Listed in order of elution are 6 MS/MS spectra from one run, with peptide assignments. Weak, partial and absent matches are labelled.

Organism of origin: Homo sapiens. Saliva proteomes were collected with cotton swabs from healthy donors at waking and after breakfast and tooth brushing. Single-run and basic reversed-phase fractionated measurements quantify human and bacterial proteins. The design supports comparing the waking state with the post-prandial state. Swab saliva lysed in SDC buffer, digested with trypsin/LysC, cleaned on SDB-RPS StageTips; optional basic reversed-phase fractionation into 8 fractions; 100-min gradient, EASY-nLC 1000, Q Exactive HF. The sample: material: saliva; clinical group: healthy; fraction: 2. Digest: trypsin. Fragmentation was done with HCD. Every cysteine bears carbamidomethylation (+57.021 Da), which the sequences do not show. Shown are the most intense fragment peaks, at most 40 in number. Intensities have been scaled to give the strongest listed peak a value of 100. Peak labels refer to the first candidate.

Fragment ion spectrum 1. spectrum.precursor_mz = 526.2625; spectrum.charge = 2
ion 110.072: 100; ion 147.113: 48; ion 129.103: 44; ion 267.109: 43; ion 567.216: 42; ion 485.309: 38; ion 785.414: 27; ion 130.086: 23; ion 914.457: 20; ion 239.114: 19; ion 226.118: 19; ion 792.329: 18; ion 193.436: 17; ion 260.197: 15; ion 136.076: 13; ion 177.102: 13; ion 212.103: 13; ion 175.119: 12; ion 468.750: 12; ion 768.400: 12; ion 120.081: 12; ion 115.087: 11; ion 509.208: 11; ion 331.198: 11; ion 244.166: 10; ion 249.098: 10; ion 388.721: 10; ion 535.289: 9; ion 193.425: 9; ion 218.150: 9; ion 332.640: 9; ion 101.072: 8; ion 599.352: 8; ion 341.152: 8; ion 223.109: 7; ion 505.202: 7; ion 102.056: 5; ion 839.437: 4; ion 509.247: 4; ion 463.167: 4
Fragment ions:
m/z 101.072: imm(Q)
m/z 102.056: imm(E)
m/z 110.072: imm(H)
m/z 129.103: y1-H2O
m/z 130.086: y1-NH3
m/z 147.113: y1
m/z 212.103: internal NP
m/z 226.118: internal PQ
m/z 239.114: a2
m/z 249.098: b2-H2O
m/z 260.197: y2
m/z 267.109: b2
m/z 332.640: b6^2+
m/z 485.309: y4
m/z 567.216: b5
m/z 599.352: y5
m/z 785.414: y7
m/z 792.329: b7
m/z 914.457: y8
Ranked matches:
#1 HEAN[Deamidated]NPQLK - 75%
#2 HEANN[Deamidated]PQLK - 25%
These differ only in where the modification sits.
Protein: Stress-induced-phosphoprotein 1 (STIP1, P31948)

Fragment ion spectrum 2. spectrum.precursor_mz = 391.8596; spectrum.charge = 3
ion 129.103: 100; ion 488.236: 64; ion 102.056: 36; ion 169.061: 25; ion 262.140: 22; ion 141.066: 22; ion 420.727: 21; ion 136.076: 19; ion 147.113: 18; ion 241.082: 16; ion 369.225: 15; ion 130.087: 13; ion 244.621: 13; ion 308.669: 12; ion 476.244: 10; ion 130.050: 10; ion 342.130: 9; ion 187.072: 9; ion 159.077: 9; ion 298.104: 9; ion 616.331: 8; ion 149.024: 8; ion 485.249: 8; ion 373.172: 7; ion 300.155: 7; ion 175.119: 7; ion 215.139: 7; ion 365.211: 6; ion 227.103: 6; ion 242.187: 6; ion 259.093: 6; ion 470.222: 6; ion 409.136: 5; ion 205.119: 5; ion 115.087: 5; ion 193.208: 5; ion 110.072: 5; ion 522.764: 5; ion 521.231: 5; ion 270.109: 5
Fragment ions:
m/z 102.056: a1
m/z 129.103: y1-H2O
m/z 130.087: y1-NH3
m/z 147.113: y1
m/z 159.077: a2
m/z 169.061: b2-H2O
m/z 187.072: b2
m/z 227.103: internal PE
m/z 241.082: internal EE-H2O
m/z 242.187: internal LK
m/z 244.621: y4^2+
m/z 259.093: internal EE
m/z 262.140: y2
m/z 298.104: b3-H2O
m/z 300.155: y5-NH3^2+
m/z 308.669: y5^2+
m/z 342.130: internal PED
m/z 365.211: y6^2+
m/z 373.172: y3-H2O
m/z 420.727: y7-H2O^2+
m/z 470.222: y4-H2O
m/z 485.249: y8-H2O^2+
m/z 488.236: y4
m/z 522.764: y9^2+
m/z 616.331: y5
Ranked matches:
#1 EGEELKPEDK - 99%
Elemental formula: C49H80N12O21
Protein: Neuroendocrine secretory protein 55 (GNAS, O95467)

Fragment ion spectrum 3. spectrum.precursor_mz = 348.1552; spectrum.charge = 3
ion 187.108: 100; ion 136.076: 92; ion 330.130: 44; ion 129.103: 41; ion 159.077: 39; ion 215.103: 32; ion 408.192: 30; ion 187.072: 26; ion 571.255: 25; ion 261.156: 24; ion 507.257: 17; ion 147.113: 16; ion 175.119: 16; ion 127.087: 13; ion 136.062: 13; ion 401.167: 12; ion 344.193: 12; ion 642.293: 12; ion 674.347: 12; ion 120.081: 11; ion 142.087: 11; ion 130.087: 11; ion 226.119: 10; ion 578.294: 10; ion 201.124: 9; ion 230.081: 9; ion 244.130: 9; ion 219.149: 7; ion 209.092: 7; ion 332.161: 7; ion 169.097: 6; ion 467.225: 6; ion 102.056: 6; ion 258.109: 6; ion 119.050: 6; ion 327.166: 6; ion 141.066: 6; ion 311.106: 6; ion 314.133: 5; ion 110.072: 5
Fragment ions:
m/z 129.103: y1-H2O
m/z 130.087: y1-NH3
m/z 136.076: imm(Y)
m/z 147.113: y1
m/z 159.077: internal DA-CO
m/z 187.072: internal DA
m/z 187.108: a2
m/z 215.103: b2
m/z 244.130: y2-NH3
m/z 258.109: internal DAA
m/z 261.156: y2
m/z 311.106: internal YM[Oxidation]
m/z 330.130: b3
m/z 344.193: y3-CH4SO
m/z 401.167: b4
m/z 408.192: y3
m/z 507.257: y4-CH4SO
m/z 571.255: y4
m/z 578.294: y5-CH4SO
m/z 642.293: y5
Ranked matches:
#1 DVDAAYM[Oxidation]NK - 99%
Elemental formula: C43H67N11O17S

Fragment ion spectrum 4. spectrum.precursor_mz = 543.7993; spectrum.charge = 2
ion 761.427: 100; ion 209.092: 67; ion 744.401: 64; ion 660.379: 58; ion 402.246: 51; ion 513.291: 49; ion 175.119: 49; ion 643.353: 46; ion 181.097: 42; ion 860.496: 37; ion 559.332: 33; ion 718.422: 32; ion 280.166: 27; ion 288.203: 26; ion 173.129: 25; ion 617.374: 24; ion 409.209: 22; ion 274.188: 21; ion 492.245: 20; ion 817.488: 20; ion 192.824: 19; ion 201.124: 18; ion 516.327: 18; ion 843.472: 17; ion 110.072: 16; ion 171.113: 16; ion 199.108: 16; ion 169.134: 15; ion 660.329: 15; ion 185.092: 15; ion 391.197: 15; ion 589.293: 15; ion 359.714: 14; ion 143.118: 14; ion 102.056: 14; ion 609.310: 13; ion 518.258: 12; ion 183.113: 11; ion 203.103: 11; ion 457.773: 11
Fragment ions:
m/z 102.056: a1
m/z 173.129: internal VT-CO
m/z 175.119: y1
m/z 183.113: internal VT-H2O
m/z 185.092: internal TT-H2O
m/z 199.108: a2
m/z 201.124: internal VT
m/z 203.103: internal TT
m/z 209.092: b2-H2O
m/z 274.188: y2
m/z 280.166: y4^2+
m/z 409.209: b4-H2O
m/z 559.332: y4
m/z 643.353: y5-NH3
m/z 660.379: y5
m/z 744.401: y6-NH3
m/z 761.427: y6
m/z 843.472: y7-NH3
m/z 860.496: y7
Ranked matches:
#1 EPVTTRQ[Deamidated]VR - 85%
#2 EPVTTR[Deamidated]QVR - 15%
These differ only in where the modification sits.
Elemental formula: C45H79N15O16
Protein: Keratin, type I cytoskeletal 17 (KRT17, Q04695)

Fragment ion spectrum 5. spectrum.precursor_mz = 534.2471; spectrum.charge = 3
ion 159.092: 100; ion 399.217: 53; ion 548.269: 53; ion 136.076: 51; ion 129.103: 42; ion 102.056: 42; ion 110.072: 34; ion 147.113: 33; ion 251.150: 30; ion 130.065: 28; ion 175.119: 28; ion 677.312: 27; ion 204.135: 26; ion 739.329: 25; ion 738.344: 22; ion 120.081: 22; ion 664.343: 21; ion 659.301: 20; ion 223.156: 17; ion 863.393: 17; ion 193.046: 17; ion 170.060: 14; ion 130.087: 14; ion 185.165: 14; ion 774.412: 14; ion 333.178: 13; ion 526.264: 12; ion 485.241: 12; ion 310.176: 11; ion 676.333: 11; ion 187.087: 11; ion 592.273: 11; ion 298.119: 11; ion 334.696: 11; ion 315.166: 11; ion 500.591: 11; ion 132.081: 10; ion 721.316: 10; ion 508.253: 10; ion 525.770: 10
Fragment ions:
m/z 102.056: imm(E)
m/z 110.072: imm(H)
m/z 129.103: y1-H2O
m/z 130.087: y1-NH3
m/z 147.113: y1
m/z 159.092: imm(W)
m/z 204.135: y2
m/z 223.156: a2
m/z 251.150: b2
m/z 315.166: y3-H2O
m/z 333.178: y3
m/z 508.253: b4
m/z 548.269: y5
m/z 592.273: b5-NH3
m/z 659.301: y6-H2O
m/z 677.312: y6
m/z 721.316: b6-NH3
m/z 738.344: b6
m/z 863.393: y7
Ranked matches:
#1 HIQETEWQ[Deamidated]SQEGK - 95%
Elemental formula: C68H101N19O26
Protein: SPARC-like protein 1 (SPARCL1, Q14515)

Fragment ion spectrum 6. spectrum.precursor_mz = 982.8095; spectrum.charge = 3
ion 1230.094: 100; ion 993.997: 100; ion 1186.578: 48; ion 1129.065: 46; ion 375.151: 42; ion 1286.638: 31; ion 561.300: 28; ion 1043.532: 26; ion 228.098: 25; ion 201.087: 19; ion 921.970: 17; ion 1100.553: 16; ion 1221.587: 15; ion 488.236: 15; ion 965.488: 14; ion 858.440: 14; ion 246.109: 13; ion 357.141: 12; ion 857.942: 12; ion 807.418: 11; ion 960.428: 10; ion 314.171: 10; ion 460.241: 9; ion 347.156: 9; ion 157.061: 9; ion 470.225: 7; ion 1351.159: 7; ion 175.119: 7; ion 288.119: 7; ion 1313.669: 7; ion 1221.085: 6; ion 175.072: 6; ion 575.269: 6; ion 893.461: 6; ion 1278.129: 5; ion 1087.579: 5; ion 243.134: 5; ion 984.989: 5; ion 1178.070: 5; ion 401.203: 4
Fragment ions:
m/z 157.061: b2-H2O
m/z 175.072: b2
m/z 175.119: y1
m/z 201.087: internal AQ[Deamidated]
m/z 228.098: b3-H2O
m/z 243.134: internal Q[Deamidated]L
m/z 246.109: b3
m/z 288.119: internal SAQ[Deamidated]
m/z 314.171: internal AQ[Deamidated]L
m/z 347.156: a4
m/z 357.141: b4-H2O
m/z 375.151: b4
m/z 401.203: internal SAQ[Deamidated]L
m/z 460.241: a5
m/z 470.225: b5-H2O
m/z 488.236: b5
m/z 561.300: y5
m/z 575.269: b6
m/z 807.418: y16^2+
m/z 857.942: y17^2+
m/z 858.440: y17^2+ iso1
m/z 893.461: y18^2+
m/z 921.970: y19^2+
m/z 960.428: b10
m/z 965.488: y20^2+
m/z 984.989: y21-H2O^2+
m/z 993.997: y21^2+
m/z 1043.532: y22^2+
m/z 1087.579: y11
m/z 1100.553: y23^2+
m/z 1129.065: y24^2+
m/z 1178.070: y25-NH3^2+
m/z 1186.578: y25^2+
m/z 1221.085: y26-H2O^2+
m/z 1221.587: y26-NH3^2+
m/z 1230.094: y26^2+
m/z 1278.129: y27-NH3^2+
m/z 1286.638: y27^2+
m/z 1313.669: y13
m/z 1351.159: y28^2+
Ranked matches:
#1 SSAQ[Deamidated]LSDGNVGSGATGSRPEGLAAVDIGSER - 99%
Elemental formula: C118H196N38O50
Protein: Zinc finger protein 185 (ZNF185, O15231)